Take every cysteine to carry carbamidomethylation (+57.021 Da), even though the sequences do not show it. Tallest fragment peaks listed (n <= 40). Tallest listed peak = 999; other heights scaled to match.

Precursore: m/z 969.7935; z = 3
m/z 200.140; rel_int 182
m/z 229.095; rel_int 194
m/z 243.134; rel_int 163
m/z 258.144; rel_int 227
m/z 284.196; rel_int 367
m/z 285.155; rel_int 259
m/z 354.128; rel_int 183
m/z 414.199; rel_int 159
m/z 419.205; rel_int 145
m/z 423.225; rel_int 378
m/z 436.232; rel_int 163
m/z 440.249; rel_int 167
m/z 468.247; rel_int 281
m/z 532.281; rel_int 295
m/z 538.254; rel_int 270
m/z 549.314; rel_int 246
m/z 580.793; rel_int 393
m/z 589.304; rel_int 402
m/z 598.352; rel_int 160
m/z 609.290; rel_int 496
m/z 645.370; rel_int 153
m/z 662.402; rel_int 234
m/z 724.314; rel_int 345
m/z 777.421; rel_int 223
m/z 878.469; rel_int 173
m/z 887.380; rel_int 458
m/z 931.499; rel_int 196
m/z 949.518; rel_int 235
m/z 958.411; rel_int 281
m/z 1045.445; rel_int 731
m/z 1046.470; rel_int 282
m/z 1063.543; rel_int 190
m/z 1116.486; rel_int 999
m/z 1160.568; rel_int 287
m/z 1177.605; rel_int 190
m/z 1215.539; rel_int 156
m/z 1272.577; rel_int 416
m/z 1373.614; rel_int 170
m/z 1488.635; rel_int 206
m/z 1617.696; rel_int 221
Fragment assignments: 423.225: y3; 538.254: y4; 609.290: y5; 724.314: y6; 887.380: y7; 958.411: y8; 1045.445: y9; 1116.486: y10; 1215.539: y11; 1272.577: y12; 1373.614: y13; 1488.635: y14; 1617.696: y15; 436.232: b4; 549.314: b5; 662.402: b6; 777.421: b7; 878.469: b8; 949.518: b9; 1063.543: b10; 532.281: b10²⁺; 1177.605: b11; 589.304: b11²⁺; 258.144: y2-H2O; 419.205: b4-NH3; 645.370: b6-NH3; 931.499: b9-H2O; 1160.568: b11-NH3; 580.793: b11-NH3²⁺; 200.140: a2; 229.095: internal NN; 243.134: internal IE
Top candidate: QVHALIDTANNIEDTGVASAYDADFEK, probability 99%
Modifications: none
Formula: C125H191N33O47
Calculated monoisotopic mass: 2906.3570 Da
Precursor mass error: +0.6 ppm
Cleavages seen: 21 of 26
Protein: Laminin subunit beta-1 (lam-1, O44565)
Protein positions: 1210-1236

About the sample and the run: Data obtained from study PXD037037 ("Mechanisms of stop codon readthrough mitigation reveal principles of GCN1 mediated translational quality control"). The study covers Caenorhabditis elegans and Homo sapiens. The digesting enzyme was trypsin. Fragment spectra were generated by HCD and measured on Q Exactive HF.